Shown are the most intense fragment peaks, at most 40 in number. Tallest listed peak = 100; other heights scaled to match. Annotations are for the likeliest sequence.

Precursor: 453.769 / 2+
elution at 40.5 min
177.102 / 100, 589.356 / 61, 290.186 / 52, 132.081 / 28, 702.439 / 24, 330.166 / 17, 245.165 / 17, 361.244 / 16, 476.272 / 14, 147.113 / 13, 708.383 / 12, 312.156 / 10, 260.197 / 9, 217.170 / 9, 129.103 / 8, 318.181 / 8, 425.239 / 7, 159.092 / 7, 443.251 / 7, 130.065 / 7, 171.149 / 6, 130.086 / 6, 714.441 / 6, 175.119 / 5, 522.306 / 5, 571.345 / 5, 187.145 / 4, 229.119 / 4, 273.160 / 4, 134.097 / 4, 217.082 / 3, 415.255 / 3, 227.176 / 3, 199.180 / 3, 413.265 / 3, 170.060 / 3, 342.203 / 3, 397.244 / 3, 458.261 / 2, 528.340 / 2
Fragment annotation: 147.11 -> y1, 260.20 -> y2, 361.24 -> y3, 476.27 -> y4, 589.36 -> y5, 702.44 -> y6, 318.18 -> b2, 129.10 -> y1-H2O, 130.09 -> y1-NH3, 458.26 -> y4-H2O, 571.35 -> y5-H2O, 177.10 -> a1, 290.19 -> a2, 199.18 -> LL-CO internal, 217.08 -> DT internal, 227.18 -> LL internal, 229.12 -> LD internal, 312.16 -> LDT-H2O internal, 330.17 -> LDT internal, 342.20 -> LLD internal, 443.25 -> LLDT internal
Suggested sequence: [Carbamidomethyl]-FLLDTLK (0.45); alternatively [Carbamidomethyl]-FILDTLK (0.45)

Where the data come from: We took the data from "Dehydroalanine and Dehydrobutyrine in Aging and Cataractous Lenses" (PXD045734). The material is from Homo sapiens. Lens regions homogenized and split into water-soluble, urea-soluble and urea-insoluble fractions; reduced, alkylated, trypsin-digested, STAGE-tip cleaned; nanoLC C18 90-min gradient, Q Exactive Plus, data-dependent HCD MS/MS. Protease used: trypsin. How were the ions fragmented? By HCD.